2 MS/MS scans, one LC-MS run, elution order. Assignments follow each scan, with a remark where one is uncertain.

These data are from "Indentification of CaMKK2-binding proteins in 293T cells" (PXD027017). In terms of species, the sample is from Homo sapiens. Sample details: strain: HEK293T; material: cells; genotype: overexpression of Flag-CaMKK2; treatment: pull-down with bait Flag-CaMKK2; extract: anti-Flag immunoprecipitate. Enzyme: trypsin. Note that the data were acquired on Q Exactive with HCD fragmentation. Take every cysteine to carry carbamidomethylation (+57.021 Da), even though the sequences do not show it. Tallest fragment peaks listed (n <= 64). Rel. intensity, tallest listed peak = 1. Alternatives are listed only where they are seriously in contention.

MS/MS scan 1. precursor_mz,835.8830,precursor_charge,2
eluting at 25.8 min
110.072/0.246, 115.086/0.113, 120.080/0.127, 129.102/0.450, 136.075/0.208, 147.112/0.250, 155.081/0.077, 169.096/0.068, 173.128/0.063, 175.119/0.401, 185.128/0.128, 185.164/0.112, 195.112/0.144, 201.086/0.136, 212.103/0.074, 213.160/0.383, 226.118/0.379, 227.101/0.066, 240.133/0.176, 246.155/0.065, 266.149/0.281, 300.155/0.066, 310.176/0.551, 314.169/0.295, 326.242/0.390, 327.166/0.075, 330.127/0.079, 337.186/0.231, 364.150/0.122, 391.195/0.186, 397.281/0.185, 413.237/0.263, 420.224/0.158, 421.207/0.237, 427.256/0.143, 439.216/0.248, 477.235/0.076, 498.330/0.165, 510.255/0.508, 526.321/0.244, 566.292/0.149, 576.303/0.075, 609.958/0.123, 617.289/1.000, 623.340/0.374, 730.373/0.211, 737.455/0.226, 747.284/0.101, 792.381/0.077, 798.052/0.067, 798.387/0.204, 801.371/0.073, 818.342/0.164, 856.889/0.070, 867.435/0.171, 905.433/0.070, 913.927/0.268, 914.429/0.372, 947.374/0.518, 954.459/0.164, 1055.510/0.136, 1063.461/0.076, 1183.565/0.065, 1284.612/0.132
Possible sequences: none found

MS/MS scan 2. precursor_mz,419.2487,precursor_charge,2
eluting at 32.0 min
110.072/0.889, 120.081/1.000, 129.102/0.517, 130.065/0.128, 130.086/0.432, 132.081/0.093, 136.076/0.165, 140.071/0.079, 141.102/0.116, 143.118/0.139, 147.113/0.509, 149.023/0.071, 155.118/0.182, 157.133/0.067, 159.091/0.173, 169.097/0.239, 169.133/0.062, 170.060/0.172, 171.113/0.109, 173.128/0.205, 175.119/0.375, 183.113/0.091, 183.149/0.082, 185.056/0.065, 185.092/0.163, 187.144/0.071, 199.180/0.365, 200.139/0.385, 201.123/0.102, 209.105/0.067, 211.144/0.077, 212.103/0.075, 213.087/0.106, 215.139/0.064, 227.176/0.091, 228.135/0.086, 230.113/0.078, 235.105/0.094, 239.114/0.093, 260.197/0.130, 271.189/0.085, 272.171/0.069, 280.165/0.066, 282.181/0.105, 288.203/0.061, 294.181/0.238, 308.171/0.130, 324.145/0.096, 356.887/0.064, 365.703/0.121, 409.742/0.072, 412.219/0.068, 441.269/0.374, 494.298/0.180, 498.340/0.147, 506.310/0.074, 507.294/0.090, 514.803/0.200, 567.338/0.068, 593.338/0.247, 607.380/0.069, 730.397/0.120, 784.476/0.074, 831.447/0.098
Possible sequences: no peptide assigned